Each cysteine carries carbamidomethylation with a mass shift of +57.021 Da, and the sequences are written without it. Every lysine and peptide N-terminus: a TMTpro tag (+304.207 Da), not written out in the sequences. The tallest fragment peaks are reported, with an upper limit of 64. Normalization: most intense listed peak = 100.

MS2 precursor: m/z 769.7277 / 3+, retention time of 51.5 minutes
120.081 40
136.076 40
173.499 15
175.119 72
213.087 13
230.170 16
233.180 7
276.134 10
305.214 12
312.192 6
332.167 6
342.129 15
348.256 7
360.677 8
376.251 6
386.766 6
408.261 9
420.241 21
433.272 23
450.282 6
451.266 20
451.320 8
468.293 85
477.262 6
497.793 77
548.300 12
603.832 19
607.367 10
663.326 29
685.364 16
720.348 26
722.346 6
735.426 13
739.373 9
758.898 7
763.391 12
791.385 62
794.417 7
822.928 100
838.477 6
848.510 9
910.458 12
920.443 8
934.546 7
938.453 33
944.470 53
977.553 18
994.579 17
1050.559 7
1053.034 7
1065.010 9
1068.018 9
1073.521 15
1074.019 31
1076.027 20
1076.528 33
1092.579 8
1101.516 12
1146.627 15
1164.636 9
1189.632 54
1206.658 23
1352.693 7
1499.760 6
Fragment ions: y1 +R = 175.119, y4 +PPV = 468.293, y7^2+ +IQR = 433.272, y8 +E = 994.579, y8^2+ = 497.793, y10 +PD = 1206.658, y10^2+ = 603.832, y11^2+ +Y = 685.364, y12^2+ +F = 758.898, y13^2+ +A = 794.417, y14^2+ +G = 822.928, y17^2+ +GAD = 944.470, b1 +D = 420.241, b2 +G = 477.262, b3 +A = 548.300, b4 +D = 663.326, b5 +G = 720.348, b6 +A = 791.385, b7 +F = 938.453, b8 +Y = 1101.516, b14^2+ = 920.443, y4-H2O = 450.282, y4-NH3 = 451.266, y5-NH3 = 607.367, y6-NH3 = 735.426, y7-NH3 = 848.510, y8-NH3 = 977.553, y9-NH3 = 1092.579, y10-NH3 = 1189.632, y11-NH3 = 1352.693, y12-NH3 = 1499.760, a6 = 763.391, a7 = 910.458, a8 = 1073.521, int PD = 213.087, int GAF = 276.134, int PDE = 342.129, int PDEIQR = 739.373, imm. F = 120.081, imm. Y = 136.076, intact tag = 305.214
Candidate: DGADGAFYPDEIQRPPVR (99%)
Modified residues: only the fixed ones | Error: -0.1 ppm | Explained intensity: 80% | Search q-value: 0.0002 | Order not shown by the fragments: P9-D10, I12-R14, P15-V17

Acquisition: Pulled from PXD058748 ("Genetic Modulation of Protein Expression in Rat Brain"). Sample organism: Rattus norvegicus. Sample conditions: material: whole brain. The digesting enzyme was trypsin. These are HCD spectra acquired on Orbitrap Fusion.